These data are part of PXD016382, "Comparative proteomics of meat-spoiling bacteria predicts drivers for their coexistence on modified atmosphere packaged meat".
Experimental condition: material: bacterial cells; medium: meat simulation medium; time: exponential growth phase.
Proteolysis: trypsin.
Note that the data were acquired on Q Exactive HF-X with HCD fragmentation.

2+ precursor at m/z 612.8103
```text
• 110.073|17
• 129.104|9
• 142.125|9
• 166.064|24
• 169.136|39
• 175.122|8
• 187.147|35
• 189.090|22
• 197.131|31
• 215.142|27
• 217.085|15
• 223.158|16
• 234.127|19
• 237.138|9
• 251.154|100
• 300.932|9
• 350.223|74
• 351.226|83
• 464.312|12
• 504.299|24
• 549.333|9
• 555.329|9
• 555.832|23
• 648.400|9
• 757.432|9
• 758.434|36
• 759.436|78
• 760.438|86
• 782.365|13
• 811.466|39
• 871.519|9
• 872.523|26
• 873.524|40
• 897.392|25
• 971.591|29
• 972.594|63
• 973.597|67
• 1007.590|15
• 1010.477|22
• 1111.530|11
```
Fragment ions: 782.365 [y7]; 897.392 [y8]; 1010.477 [y9]; 1111.530 [y10]; 215.142 [b2]; 129.104 [y1-H2O]; 197.131 [b2-H2O]; 187.147 [a2]
Peptide: ITIDSATMMNK (90%)
Modified residues: none; Formula: C50H89N13O18S2; Calculated monoisotopic mass: 1223.5890 Da; Bonds covered: 4 of 10; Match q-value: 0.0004; Stretches of unproven order: S5-K11